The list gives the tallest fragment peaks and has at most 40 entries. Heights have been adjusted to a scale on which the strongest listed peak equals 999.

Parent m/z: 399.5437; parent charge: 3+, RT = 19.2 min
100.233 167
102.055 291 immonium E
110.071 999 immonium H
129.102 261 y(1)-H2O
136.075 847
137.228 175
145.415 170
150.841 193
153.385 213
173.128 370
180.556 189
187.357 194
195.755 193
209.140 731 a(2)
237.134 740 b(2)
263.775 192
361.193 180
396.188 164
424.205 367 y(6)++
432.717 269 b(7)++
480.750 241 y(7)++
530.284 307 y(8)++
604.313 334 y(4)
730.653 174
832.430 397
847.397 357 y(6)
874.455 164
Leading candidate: HVLNEDRWK
Probability: 99%
Mods: none
Molecular formula: C53H81N17O15
Precursor error: -0.4 ppm
Backbone bonds with an ion: 5 of 8
Organism: Eubacterium maltosivorans
Order not fixed by the main ion series: N4-E5, D6-R7, W8-K9

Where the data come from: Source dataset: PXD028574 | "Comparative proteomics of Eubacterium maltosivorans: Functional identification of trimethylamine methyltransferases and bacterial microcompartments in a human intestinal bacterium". The sample comes from Eubacterium maltosivorans. Experimental condition: material: cells; medium: basal medium with 2.5 g/L peptone and 2.5 g/L yeast extract; treatment: choline; dose: 20 mM; time: late exponential phase. The proteins were cleaved with trypsin. The peptide ions were fragmented by HCD; the mass spectrometer was Orbitrap Exploris 480.